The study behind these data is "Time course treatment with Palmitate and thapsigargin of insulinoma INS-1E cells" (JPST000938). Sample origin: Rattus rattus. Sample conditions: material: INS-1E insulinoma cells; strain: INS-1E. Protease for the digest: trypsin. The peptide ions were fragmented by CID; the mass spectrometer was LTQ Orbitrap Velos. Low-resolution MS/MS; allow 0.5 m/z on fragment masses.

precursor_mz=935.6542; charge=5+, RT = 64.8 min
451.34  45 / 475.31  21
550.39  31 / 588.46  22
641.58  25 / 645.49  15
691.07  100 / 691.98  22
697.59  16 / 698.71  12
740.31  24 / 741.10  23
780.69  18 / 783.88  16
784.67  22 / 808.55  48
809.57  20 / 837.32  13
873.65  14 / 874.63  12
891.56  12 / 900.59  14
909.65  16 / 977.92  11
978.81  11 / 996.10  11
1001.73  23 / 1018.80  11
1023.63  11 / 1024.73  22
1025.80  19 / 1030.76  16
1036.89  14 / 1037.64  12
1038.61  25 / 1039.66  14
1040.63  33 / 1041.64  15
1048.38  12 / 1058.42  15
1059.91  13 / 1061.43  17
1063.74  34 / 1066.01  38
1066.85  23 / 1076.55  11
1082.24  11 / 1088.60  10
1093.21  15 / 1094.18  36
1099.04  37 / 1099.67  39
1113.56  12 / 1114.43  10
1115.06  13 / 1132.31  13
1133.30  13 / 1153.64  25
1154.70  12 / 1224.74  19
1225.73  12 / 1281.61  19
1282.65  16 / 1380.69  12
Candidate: unidentified
Observed mass: 4673.235 Da